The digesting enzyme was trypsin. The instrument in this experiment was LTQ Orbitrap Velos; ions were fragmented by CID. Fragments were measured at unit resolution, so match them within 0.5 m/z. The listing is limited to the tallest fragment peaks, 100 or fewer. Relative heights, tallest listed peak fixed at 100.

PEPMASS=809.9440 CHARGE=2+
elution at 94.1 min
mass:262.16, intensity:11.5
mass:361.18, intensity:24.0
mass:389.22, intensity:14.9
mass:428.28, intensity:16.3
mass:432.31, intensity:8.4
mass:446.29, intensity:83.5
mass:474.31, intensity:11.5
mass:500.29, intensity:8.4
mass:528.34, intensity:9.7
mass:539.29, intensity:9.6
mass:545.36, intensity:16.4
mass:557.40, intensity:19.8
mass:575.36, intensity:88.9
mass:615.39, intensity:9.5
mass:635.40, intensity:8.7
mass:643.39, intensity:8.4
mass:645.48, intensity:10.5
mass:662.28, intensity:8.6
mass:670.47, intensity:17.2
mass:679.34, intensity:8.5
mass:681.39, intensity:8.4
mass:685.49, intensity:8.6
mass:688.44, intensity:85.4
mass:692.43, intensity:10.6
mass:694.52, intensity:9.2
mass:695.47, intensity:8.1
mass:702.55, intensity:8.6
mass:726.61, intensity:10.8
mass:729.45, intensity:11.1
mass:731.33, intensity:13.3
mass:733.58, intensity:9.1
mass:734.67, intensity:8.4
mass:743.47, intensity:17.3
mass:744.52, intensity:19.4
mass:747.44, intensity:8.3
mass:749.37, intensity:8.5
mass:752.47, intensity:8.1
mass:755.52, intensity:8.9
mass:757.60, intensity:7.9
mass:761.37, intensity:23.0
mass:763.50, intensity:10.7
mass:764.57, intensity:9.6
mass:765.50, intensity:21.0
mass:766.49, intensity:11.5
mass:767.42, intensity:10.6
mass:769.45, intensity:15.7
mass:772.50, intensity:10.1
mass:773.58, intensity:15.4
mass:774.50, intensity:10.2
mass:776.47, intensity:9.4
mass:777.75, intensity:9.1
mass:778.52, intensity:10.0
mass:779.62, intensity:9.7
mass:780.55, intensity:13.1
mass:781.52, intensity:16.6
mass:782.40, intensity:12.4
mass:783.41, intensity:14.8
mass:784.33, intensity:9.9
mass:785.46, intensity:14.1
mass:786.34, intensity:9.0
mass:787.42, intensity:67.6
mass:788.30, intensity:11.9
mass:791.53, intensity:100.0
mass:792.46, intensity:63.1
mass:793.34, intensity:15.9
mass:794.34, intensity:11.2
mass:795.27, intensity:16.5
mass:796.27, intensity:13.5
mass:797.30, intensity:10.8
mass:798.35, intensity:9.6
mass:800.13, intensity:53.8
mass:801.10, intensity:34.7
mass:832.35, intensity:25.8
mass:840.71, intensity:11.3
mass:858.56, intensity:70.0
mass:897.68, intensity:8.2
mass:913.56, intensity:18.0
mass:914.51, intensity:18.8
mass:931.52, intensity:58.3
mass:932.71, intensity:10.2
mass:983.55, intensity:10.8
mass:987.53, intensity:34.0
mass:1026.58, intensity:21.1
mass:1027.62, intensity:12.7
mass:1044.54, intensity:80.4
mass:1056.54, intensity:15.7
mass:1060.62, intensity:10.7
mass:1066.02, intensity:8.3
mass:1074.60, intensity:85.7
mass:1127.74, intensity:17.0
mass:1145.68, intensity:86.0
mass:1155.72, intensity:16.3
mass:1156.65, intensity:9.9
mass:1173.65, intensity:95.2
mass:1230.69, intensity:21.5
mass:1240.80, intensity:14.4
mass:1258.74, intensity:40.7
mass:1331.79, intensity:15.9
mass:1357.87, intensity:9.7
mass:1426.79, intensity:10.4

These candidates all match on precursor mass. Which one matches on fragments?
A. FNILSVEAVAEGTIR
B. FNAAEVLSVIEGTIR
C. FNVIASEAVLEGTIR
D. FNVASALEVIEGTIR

C, FNVIASEAVLEGTIR. The number of matched b and y ions is 10 for A, 16 for B, 23 for C and 17 for D.

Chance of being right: 99%
Peak annotations:
262.16: b2
361.18: b3
389.22: y3
428.28: y4-H2O
446.29: y4
474.31: b4
528.34: b5-NH3
545.36: b5
575.36: y5
615.39: b6-NH3
688.44: y6
743.47: b7-H2O
761.37: b7
769.45: y7-H2O
787.42: y7
788.30: y7 isotope
832.35: b8
858.56: y8
913.56: b9-H2O
914.51: b9-NH3
931.52: b9
932.71: b9 isotope
987.53: y9
1026.58: b10-H2O
1044.54: b10
1056.54: y10-H2O
1074.60: y10
1145.68: y11
1155.72: b11-H2O
1173.65: b11
1230.69: b12
1258.74: y12
1331.79: b13
1357.87: y13
1426.79: b14-H2O